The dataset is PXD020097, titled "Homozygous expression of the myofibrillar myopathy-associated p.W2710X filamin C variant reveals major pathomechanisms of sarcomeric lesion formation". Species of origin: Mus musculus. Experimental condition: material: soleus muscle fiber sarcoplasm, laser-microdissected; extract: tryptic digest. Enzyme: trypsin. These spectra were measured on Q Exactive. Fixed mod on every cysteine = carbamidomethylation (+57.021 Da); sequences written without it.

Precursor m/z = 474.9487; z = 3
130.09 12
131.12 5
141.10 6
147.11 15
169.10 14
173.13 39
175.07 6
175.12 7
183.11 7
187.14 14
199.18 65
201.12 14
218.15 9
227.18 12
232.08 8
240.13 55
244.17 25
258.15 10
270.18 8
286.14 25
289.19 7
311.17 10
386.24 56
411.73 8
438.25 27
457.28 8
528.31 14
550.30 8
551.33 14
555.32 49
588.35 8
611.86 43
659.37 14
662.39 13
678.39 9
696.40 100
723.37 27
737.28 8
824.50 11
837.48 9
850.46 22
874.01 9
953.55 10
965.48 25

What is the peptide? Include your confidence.
VTIK[+27.9949]EKPAAAPAAK
Probability correct: 90%
Other candidates: none found

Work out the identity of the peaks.
y1 = 147.11 | y2 = 218.15 | y3 = 289.19 | y4 = 386.24 | y5 = 457.28 | y6 = 528.31 | y8 = 696.40 | y10 = 953.55 | y11^2 = 555.32 | y12^2 = 611.86 | y13^2 = 662.39 | b2 = 201.12 | y1-NH3 = 130.09 | b2-H2O = 183.11 | a2 = 173.13 | int PA-CO = 141.10 | int PA = 169.10 | int PAA = 240.13 | int EK = 258.15 | int IK[+27.9949] = 270.18 | int K[+27.9949]E = 286.14 | int PAAA = 311.17